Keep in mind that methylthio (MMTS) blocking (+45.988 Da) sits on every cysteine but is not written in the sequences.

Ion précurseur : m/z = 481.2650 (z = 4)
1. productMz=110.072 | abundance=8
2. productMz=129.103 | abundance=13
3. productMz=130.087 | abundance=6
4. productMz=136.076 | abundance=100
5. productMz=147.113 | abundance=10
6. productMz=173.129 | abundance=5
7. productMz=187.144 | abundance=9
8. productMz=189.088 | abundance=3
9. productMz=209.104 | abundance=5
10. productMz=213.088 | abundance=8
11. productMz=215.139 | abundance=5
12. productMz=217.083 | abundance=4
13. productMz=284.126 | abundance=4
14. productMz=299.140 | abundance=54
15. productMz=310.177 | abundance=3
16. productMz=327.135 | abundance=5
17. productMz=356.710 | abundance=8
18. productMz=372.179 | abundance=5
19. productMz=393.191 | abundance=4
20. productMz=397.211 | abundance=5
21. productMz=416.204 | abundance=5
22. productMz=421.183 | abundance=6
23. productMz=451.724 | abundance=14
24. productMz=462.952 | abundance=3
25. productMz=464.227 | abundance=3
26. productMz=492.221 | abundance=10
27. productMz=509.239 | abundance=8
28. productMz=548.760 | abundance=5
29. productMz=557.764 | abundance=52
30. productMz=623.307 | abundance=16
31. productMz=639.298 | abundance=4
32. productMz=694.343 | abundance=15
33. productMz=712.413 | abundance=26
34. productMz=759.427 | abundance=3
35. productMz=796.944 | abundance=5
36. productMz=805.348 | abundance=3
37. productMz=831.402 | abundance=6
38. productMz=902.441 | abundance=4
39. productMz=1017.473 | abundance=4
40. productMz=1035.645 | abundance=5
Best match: ITDGNEEKPLLPTRPNK
Estimated confidence: 90%
Modifications: none
Molecular formula: C83H140N24O28
From protein: F-actin capping regulator BSP1 (BSP1, Q06604)
Organism: Saccharomyces cerevisiae
Observed mass: 1921.031 Da
Order taken from the database: I1-T2, G4-L11, P12-N16
Ions assigned: y_1-H2O at 129.10 | y_1-NH3 at 130.09 | y_1 at 147.11 | a_2 at 187.14 | b_2 at 215.14 | y_6^2 at 356.71 | y_6 at 712.41 | y_13-H2O^2 at 759.43 | y_14^2 at 796.94

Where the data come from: Organism of origin: Saccharomyces cerevisiae. Conditions of this sample: material: mitochondria; method: Orbitrap Exploris 480, DDA positive mode. The peptides come from proteins digested with trypsin.